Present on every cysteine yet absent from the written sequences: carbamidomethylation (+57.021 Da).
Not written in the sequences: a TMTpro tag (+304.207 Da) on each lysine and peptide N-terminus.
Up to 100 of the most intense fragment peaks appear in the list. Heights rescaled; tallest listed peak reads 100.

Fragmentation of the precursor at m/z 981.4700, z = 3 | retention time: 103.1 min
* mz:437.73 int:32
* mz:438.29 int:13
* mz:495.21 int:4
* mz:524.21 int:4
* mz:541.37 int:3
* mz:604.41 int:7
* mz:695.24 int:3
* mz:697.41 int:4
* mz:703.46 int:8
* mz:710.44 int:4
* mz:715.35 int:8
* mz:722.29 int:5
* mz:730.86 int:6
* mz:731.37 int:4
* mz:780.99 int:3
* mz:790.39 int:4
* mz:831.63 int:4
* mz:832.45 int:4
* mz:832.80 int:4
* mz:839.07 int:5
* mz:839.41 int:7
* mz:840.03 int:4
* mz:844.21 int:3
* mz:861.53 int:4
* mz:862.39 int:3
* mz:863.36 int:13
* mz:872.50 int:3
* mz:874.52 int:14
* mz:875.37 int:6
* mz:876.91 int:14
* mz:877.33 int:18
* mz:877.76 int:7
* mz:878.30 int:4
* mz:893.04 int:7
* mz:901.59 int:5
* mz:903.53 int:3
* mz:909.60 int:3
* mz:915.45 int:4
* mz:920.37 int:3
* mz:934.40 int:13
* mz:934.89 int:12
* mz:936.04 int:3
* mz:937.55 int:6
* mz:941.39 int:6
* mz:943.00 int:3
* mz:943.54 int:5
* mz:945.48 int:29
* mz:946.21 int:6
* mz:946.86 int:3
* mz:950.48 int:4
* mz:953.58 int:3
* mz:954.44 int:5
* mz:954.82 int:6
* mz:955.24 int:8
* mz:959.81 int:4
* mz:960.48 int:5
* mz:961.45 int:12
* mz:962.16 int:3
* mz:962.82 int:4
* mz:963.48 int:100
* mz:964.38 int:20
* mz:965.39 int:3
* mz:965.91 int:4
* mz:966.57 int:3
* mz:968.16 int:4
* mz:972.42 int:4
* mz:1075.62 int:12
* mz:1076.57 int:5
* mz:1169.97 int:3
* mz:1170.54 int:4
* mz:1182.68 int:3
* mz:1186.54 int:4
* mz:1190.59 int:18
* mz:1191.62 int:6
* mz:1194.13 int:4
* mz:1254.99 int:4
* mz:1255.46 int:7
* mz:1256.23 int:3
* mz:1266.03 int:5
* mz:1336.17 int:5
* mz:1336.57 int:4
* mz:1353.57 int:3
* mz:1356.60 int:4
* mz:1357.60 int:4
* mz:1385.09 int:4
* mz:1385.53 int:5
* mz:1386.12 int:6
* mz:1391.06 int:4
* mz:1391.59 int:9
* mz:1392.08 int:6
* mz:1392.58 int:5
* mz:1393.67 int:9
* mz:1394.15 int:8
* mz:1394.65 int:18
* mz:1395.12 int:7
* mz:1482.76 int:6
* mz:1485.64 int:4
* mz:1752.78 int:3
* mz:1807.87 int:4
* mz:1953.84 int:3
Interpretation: EGIVQEDDYENEVEDFGELRPR - 99%
Mass error: -0.7 ppm; Matched intensity: 27%; Bonds covered: 11 of 21; Protein: TPR and ankyrin repeat-containing protein 1 (TRANK1, O15050); Location: 2892-2913; Precursor neutral mass: 2941.388 Da
Annotation: 437.73 y7^2, 541.37 y4, 604.41 b3, 703.46 b4, 710.44 y6-NH3, 730.86 y12^2, 863.36 b12^2, 874.52 y7, 875.37 y7 M+1, 877.33 y14^2, 934.40 y15^2, 943.54 b6-NH3, 960.48 b6, 1075.62 b7, 1076.57 b7 M+1, 1190.59 b8, 1191.62 b8 M+1, 1336.17 b20^2, 1482.76 b10, 1752.78 y14, 1807.87 b13-NH3, 1953.84 b14

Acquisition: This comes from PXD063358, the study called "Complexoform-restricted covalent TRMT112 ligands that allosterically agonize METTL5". Sample from Homo sapiens. Digestion of the proteins employed trypsin. Spectra were acquired by CID fragmentation. Low-resolution MS/MS; allow 0.5 m/z on fragment masses.